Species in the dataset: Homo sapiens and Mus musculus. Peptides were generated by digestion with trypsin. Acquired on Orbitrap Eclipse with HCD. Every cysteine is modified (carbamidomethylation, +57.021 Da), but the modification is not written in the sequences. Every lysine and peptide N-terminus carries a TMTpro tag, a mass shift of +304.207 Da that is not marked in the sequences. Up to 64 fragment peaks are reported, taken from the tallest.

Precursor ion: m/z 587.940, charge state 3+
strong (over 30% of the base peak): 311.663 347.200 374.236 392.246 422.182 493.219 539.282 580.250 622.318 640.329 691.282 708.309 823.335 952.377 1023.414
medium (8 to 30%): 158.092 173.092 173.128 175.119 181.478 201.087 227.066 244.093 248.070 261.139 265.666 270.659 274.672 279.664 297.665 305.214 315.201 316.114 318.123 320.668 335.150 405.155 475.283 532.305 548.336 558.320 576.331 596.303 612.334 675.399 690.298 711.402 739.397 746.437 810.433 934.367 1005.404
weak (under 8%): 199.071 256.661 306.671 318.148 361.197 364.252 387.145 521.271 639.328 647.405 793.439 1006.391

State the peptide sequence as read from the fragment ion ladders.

The precursor ion at m/z 587.940 carries charge 3+, so its neutral mass is 1760.798 Da.

y series, C-terminal end first, starting from the mass of water plus a proton (19.018):
y1 175.119: +156.101 = R
y2 335.150: +160.031 = C(+57.02)
y3 422.182: +87.032 = S
y4 493.219: +71.037 = A
y5 580.250: +87.031 = S
y6 708.309: +128.059 = Q
y7 823.335: +115.026 = D
y8 952.377: +129.042 = E
y9 1023.414: +71.037 = A
Gap from the last y ion to MH+: 738.39 = a gap, left open

b series, read from the N-terminus, starting from a proton (1.007):
b1 392.246: +391.239 = S with the terminal +304.21
b2 539.282: +147.036 = M(+15.99)
b3 640.329: +101.047 = T
b4 739.397: +99.068 = V
b5 810.433: +71.036 = A

The assignment is SM(ox)TVAEDQSASCR, and calculation gives its mass as 1760.799 Da.

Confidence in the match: near certain, 99%
Peak assignments:
175.119,y1
335.150,y2
422.182,y3
493.219,y4
580.250,y5
708.309,y6
823.335,y7
952.377,y8
1023.414,y9
392.246,b1
539.282,b2
640.329,b3
739.397,b4
810.433,b5
158.092,y1-NH3
318.123,y2-NH3
405.155,y3-NH3
690.298,y6-H2O
691.282,y6-NH3
934.367,y8-H2O
1005.404,y9-H2O
1006.391,y9-NH3
475.283,b2-CH4SO
521.271,b2-H2O
576.331,b3-CH4SO
622.318,b3-H2O
675.399,b4-CH4SO
746.437,b5-CH4SO
364.252,a1
612.334,a3
711.402,a4
173.092,AE-CO internal
201.087,AE internal
244.093,DQ internal
248.070,SC internal
316.114,AED internal
305.214,intact tag